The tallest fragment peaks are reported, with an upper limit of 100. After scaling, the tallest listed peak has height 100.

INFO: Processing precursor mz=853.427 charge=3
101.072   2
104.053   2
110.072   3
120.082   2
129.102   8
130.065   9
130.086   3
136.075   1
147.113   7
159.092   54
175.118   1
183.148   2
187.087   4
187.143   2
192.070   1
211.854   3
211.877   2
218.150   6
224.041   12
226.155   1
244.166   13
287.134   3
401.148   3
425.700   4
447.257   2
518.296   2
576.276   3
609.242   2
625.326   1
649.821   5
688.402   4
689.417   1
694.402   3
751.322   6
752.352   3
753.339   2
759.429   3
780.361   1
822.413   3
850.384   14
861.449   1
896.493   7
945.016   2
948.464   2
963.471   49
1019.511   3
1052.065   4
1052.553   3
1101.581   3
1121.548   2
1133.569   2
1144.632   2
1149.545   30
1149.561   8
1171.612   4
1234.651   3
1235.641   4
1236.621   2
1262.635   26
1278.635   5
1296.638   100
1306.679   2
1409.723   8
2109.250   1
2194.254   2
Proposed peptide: RMQGYDVLWLPGMDHAGIATQAK (secure, 99%)
Formula: C113H176N32O32S2; Calculated monoisotopic mass: 2557.2570 Da; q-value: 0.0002; Protein match: Valine--tRNA ligase (valS, Q05873); Species: Bacillus subtilis; Precursor neutral mass: 2557.259 Da; Stretches of unproven order: R1-D6, P11-D14, G17-I18, T20-Q21
Matched peaks: 147.113 y1, 218.150 y2, 447.257 y4, 518.296 y5, 688.402 y7, 759.429 y8, 896.493 y9, 1296.638 y13, 1409.723 y14, 751.322 b6, 850.384 b7, 425.700 b7²⁺, 963.471 b8, 1149.545 b9, 1262.635 b10, 129.102 y1-H2O, 130.086 y1-NH3, 1278.635 y13-H2O, 401.148 int(PGMD), 609.242 int(PGMDHA), 101.072 immonium Q, 104.053 immonium M, 110.072 immonium H, 136.075 immonium Y, 159.092 immonium W

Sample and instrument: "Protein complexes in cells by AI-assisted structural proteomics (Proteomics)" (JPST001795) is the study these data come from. Species of origin: Bacillus subtilis subsp. subtilis str. 168. Sample conditions: strain: 168. Cleavage enzyme: trypsin. Acquired on Q Exactive.